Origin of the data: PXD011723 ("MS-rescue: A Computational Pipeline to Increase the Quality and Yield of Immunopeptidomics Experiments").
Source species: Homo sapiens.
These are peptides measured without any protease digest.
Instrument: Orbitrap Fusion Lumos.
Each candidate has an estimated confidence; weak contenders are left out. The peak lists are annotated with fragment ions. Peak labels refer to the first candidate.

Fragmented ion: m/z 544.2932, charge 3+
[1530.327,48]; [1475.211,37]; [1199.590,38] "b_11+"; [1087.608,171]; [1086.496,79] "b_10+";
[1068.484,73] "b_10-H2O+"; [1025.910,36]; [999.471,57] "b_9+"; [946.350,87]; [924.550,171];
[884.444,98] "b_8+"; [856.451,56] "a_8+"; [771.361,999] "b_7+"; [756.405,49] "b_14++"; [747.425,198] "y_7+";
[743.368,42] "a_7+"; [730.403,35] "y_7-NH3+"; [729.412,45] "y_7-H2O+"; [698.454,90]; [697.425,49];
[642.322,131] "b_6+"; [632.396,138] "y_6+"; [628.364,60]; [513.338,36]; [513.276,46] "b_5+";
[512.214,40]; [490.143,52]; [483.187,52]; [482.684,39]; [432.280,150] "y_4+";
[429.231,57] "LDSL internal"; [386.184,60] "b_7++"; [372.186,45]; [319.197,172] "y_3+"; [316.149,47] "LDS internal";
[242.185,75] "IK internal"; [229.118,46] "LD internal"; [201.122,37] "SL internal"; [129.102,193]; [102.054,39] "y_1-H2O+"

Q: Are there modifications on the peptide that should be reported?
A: No reportable modification.

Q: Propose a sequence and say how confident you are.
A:
* AIRGDEELDSLIKAT: 99%

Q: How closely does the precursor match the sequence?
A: Calculation gives m/z 544.2931, hence an error of +0.2 ppm.

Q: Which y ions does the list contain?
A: y3, y4, y6 and y7.